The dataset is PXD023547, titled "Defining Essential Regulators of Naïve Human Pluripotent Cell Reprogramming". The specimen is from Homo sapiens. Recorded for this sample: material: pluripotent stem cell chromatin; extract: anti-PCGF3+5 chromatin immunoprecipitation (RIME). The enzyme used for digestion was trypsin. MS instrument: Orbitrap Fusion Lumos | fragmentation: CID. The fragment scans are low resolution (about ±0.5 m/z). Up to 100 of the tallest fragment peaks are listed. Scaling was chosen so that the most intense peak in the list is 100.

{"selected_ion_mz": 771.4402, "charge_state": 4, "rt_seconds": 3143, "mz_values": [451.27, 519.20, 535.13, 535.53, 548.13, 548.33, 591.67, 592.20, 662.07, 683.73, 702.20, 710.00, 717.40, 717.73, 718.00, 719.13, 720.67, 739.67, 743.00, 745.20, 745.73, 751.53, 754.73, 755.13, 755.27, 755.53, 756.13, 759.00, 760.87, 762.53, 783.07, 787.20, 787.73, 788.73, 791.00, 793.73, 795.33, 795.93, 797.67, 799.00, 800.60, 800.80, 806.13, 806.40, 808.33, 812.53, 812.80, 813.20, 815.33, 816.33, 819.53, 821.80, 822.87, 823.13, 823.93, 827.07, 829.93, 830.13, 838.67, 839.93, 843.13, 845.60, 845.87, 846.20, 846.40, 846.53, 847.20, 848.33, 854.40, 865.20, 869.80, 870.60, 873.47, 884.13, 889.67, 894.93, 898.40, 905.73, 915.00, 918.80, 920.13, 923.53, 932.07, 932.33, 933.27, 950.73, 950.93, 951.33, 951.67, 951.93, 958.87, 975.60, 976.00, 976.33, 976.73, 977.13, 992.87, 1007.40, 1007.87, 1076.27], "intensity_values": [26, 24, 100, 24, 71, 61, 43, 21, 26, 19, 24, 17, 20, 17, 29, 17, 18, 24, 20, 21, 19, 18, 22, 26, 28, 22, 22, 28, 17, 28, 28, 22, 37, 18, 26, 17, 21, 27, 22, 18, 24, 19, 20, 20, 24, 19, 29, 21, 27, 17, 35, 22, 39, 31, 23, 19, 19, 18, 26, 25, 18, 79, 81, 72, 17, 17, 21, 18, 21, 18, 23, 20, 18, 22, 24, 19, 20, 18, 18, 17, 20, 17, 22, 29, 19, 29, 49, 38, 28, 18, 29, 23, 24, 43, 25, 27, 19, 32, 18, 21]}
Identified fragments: [(451.27, "y_1 +K[TMTpro]"), (548.13, "y_2 +P"), (950.93, "y_10²⁺"), (1007.40, "y_11²⁺ +I"), (1076.27, "y_12²⁺ +H"), (819.53, "b_5"), (535.13, "b_7²⁺ +IH"), (787.73, "b_11²⁺"), (845.87, "b_16³⁺")]
First choice: [TMTpro]-TGQPMIHIYLDK[Glutaryl]ETGK[TMTpro]PK[TMTpro]
Confidence: 0.80
Not ruled out: n/a